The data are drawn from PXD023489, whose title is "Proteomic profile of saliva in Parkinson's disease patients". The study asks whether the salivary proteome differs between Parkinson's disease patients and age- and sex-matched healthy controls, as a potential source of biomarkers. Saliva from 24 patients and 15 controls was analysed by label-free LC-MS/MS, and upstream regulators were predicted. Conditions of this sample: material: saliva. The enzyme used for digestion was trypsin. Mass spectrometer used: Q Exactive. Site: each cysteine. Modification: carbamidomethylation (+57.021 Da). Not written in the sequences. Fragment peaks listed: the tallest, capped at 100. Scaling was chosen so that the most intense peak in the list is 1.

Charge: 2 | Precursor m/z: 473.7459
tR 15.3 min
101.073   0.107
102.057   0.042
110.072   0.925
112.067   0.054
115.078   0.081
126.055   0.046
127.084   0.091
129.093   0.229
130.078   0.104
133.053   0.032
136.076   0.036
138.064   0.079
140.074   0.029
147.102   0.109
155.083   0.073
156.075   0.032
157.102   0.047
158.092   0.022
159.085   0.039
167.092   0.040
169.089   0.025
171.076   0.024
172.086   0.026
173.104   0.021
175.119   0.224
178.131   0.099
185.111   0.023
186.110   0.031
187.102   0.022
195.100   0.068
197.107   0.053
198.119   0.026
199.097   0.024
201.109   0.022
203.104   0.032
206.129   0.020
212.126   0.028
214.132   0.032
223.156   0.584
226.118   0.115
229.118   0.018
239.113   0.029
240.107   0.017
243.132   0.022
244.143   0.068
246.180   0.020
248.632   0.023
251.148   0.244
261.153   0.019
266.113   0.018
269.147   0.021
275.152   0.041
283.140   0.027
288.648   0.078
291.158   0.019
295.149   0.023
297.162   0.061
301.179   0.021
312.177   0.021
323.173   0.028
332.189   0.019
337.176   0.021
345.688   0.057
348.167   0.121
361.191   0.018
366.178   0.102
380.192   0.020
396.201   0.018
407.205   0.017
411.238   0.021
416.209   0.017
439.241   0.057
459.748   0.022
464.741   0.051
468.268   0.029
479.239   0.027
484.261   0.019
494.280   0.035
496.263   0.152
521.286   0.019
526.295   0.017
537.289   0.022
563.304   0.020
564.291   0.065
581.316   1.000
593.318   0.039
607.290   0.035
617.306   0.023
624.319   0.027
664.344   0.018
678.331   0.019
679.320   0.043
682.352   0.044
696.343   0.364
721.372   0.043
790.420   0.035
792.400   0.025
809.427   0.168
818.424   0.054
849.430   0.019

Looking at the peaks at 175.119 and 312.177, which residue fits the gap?
A residue mass of 137.059, that of histidine (H), matches the observed gap of 137.058.

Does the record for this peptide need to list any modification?
None to report.

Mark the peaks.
{"y1": 175.119, "y2": 312.177, "y4": 484.261, "y5": 581.316, "y5 2+": 291.158, "y6": 696.343, "y7": 809.427, "b2": 251.148, "b3": 366.178, "y1-NH3": 158.092, "y2-NH3": 295.149, "y3-NH3": 396.201, "y5-H2O": 563.304, "y5-NH3": 564.291, "y6-H2O": 678.331, "y6-NH3": 679.320, "y7-NH3": 792.400, "b3-H2O": 348.167, "b6-H2O": 617.306, "a2": 223.156, "prec-H2O 2+": 464.741, "internal ID": 229.118, "internal TH": 239.113, "internal PATH": 407.205, "Imm-H": 110.072}

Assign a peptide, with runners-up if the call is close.
HIDPATHR 99%

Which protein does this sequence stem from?
Fatty acid synthase (FASN, P49327), residues 1056 to 1063.

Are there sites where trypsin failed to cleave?
Missed sites: 0.

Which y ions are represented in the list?
y1, y2, y4, y5, y6 and y7.

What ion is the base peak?
m/z 581.316 is due to y5, that is, the last 5 residues (PATHR), charge 1+.